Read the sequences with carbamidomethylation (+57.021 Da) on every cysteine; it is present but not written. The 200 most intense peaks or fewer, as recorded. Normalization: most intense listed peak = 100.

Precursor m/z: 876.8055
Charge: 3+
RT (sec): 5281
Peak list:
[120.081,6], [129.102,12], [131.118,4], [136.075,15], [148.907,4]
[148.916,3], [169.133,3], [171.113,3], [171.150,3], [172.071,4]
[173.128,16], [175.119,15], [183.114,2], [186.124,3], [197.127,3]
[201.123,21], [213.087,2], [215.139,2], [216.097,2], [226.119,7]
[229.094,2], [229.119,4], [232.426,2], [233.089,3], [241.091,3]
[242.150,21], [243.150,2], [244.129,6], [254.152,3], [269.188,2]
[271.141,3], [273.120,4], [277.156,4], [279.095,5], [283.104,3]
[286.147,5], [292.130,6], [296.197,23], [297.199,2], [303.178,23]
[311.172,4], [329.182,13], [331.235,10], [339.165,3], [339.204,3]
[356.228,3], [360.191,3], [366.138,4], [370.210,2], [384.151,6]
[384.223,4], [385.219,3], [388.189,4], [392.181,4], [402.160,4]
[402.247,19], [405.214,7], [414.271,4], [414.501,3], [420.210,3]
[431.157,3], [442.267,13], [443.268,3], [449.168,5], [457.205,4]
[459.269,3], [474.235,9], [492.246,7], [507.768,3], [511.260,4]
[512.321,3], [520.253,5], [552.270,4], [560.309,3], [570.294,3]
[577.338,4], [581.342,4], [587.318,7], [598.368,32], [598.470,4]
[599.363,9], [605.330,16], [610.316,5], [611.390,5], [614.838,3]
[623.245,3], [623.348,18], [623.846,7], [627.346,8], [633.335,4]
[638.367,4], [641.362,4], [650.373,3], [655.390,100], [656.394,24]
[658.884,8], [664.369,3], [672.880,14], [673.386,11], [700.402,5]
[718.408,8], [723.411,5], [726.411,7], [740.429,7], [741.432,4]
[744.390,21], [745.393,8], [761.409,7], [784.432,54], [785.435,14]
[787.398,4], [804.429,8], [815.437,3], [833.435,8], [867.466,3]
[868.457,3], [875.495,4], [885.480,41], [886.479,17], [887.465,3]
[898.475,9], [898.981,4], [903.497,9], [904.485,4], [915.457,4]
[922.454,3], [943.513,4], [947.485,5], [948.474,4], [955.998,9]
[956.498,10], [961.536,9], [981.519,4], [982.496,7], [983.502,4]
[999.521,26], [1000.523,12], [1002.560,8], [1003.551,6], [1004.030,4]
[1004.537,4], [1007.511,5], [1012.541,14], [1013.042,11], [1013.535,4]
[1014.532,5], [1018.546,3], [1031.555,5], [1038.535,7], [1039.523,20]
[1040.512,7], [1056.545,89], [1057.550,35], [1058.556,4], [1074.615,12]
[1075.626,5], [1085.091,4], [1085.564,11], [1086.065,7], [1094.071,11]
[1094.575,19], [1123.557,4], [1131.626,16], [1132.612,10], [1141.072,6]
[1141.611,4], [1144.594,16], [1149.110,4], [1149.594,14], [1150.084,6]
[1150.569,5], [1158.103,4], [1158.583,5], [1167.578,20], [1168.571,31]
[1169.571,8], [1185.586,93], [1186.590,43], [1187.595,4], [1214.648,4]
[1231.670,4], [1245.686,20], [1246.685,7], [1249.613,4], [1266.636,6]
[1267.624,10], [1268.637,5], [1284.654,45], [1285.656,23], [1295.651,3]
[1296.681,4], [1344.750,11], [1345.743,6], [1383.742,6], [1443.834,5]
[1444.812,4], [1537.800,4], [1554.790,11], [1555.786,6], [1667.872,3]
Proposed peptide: LSIQYLDKLGNVVEGNTEGPVVQR, probability 99%
PTMs: none
Elemental formula: C115H190N32O38
Theoretical neutral mass: 2627.3919 Da
Matched intensity: 74%
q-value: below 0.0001
Order not shown by the fragments: L1-S2, G10-N11, P20-V21
Peak identities:
136.075: imm(Y)
169.133: internal PV-CO
171.113: internal LG
172.071: internal GN
173.128: a2
175.119: y1
183.114: b2-H2O
197.127: internal PV
201.123: b2
216.097: internal NT
229.119: internal LD
242.150: internal IQ
244.129: internal DK
254.152: internal GPV
271.141: internal GNV
273.120: internal GNT
277.156: internal YL
292.130: internal QY
296.197: b3-H2O
297.199: b3-H2O 13C
303.178: y2
311.172: internal SIQ-H2O
329.182: internal SIQ
370.210: internal GNVV
384.223: internal LGNV
385.219: y3-NH3
392.181: internal YLD
402.160: internal EGNT
402.247: y3
405.214: internal IQY
414.271: a4
442.267: b4
443.268: b4 13C
492.246: internal SIQY
577.338: a5
581.342: y5-NH3
587.318: b5-H2O
598.368: y5
605.330: b5
614.838: b11-NH3++
623.348: b11++
623.846: b11++ 13C
638.367: y6-NH3
655.390: y6
656.394: y6 13C
664.369: b12-NH3++
672.880: b12++
673.386: b12++ 13C
700.402: b6-H2O
718.408: b6
784.432: y7
785.435: y7 13C
833.435: b7
867.466: y8-H2O
868.457: y8-NH3
885.480: y8
886.479: y8 13C
947.485: y18-NH3++
955.998: y18++
956.498: y18++ 13C
961.536: b8
981.519: y9-H2O
982.496: y9-NH3
983.502: y9-NH3 13C
999.521: y9
1000.523: y9 13C
1004.030: y19-NH3++
1004.537: y19-NH3++ 13C
1007.511: b19-NH3++
1012.541: y19++
1013.042: y19++ 13C
1013.535: y19++ 13C2
1038.535: y10-H2O
1039.523: y10-NH3
1056.545: y10
1057.550: y10 13C
1058.556: y10 13C2
1074.615: b9
1075.626: b9 13C
1085.564: y20-NH3++
1086.065: y20-NH3++ 13C
1094.071: y20++
1094.575: y20++ 13C
1149.594: y21-NH3++
1158.103: y21++
1167.578: y11-H2O
1168.571: y11-NH3
1169.571: y11-NH3 13C
1185.586: y11
1186.590: y11 13C
1187.595: y11 13C2
1214.648: y22++
1245.686: b11
1246.685: b11 13C
1266.636: y12-H2O
1267.624: y12-NH3
1268.637: y12-NH3 13C
1284.654: y12
1285.656: y12 13C
1344.750: b12
1345.743: b12 13C
1443.834: b13
1554.790: y15
1555.786: y15 13C
1667.872: y16

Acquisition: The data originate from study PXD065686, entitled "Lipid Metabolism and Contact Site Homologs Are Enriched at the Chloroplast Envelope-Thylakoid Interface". The sample analysed here came from Lathyrus oleraceus. Recorded for this sample: material: chloroplast membrane fraction; extract: sucrose gradient membrane fraction, in-gel tryptic digest. Proteins were proteolysed with trypsin. Note that the instrument was Orbitrap Eclipse.